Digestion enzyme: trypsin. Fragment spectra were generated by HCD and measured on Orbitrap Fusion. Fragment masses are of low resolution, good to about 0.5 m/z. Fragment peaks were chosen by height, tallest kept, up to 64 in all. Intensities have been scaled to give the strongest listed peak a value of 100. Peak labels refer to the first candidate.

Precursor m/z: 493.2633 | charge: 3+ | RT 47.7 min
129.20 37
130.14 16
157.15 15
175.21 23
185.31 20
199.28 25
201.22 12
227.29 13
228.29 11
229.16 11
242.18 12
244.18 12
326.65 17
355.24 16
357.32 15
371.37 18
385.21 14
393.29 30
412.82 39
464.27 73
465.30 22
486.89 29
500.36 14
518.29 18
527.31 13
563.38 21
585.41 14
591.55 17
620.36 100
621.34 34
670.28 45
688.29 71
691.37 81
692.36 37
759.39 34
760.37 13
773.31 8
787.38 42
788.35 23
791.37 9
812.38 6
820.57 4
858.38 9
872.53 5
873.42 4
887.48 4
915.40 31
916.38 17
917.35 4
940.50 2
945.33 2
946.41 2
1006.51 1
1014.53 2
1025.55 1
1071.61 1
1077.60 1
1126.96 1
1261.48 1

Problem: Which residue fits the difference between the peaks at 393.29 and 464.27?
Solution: Here the gap is 70.98, a match for alanine (A) with its residue mass of 71.04.

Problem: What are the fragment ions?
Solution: y1 +R (175.21), y3 +FA (393.29), y4 +A (464.27), y5 +V (563.38), y6 +G (620.36), y7 +A (691.37), b3 +RLD (385.21), b4 +D (500.36), b6 +ST (688.29), b7 +V (787.38), b8 +A (858.38), b9 +G (915.40), b10 +V (1014.53), y1-H2O (157.15), b6-H2O (670.28), a1 (129.20), a2 (242.18), a3 (357.32), a9 (887.48), y4 iso1 (465.30), y6 iso1 (621.34), y7 iso1 (692.36), b7 iso1 (788.35), b9 iso1 (916.38)

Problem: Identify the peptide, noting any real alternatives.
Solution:
1. RLDDSTVAGVAFAR - 99%

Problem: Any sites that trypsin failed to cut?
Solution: The sequence shows 1: after R1.

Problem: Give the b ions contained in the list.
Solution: b3, b4, b6, b7, b8, b9 and b10.

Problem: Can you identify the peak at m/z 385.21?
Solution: The peak at m/z 385.21 is assigned to b3, which represents the first 3 residues (RLD), charge 1+.

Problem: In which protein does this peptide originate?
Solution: Brefeldin A-inhibited guanine nucleotide-exchange protein 3 (Arfgef3, Q3UGY8), residues 845 to 858.